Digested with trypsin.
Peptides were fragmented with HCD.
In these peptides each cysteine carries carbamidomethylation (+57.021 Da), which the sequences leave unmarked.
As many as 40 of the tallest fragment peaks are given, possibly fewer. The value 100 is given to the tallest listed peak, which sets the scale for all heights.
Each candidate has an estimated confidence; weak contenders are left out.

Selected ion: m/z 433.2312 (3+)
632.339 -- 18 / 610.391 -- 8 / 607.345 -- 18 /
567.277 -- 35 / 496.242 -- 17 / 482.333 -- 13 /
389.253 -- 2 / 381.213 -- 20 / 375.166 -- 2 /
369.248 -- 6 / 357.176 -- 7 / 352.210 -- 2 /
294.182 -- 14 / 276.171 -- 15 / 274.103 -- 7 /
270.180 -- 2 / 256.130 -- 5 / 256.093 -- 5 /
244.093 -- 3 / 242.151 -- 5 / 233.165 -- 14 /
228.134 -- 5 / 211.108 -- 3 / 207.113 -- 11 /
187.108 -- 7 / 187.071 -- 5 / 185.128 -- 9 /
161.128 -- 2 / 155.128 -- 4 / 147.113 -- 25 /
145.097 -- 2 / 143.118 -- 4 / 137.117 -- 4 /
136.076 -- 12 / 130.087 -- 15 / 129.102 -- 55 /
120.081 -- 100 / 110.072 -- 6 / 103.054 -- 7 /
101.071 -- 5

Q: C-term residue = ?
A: Lysine, written K.

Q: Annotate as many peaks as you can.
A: 147.11 is y1 +K, 294.18 is y2 +F, 381.21 is y3 +S, 496.24 is y4 +D, 567.28 is y5 +A, 276.17 is b2 +FK, 389.25 is b3 +L, 632.34 is b5 +QD, 129.10 is y1-H2O, 130.09 is y1-NH3, 187.07 is int(AD), 242.15 is int(LQ), 244.09 is int(QD), 256.09 is int(ADS-H2O), 274.10 is int(ADS), 357.18 is int(LQD), 101.07 is immonium Q, 120.08 is immonium F

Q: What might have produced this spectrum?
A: FKLQDVADSFK [high]

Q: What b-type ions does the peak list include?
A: b2, b3 and b5.

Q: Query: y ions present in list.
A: y1, y2, y3, y4 and y5.

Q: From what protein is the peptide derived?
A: RANBP2-like and GRIP domain-containing protein 1 (RGPD1, P0DJD0), residues 1432 to 1442 (not unique: other genes encoding it, 6).